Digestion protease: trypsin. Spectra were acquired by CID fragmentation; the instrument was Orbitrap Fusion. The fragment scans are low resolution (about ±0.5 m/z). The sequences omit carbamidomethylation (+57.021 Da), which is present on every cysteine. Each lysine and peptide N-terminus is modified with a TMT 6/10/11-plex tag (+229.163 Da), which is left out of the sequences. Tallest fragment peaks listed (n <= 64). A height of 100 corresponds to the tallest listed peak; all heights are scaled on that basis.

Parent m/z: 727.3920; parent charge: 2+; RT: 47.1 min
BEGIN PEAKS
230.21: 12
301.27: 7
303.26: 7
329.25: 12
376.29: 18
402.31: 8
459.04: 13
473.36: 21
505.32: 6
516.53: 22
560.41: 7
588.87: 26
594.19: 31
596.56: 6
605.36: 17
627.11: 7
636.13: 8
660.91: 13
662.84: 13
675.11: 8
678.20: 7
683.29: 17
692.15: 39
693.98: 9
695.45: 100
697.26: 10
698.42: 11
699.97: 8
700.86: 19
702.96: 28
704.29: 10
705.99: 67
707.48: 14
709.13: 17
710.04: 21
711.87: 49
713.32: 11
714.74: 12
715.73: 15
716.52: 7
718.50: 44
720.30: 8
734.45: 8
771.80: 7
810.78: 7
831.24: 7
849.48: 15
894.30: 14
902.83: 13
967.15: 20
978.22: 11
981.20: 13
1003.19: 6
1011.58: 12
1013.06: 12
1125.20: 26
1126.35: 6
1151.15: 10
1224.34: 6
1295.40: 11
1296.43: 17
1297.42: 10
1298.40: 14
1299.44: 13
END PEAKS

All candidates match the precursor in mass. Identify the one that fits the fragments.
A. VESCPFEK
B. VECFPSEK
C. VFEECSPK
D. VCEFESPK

Choice C, VFEECSPK.

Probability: 0.99
Identified fragments:
- 376.29: y1
- 473.36: y2
- 560.41: y3
- 720.30: y4
- 849.48: y5
- 329.25: b1
- 605.36: b3
- 734.45: b4
- 894.30: b5
- 301.27: a1
- 718.50: prec-H2O^2+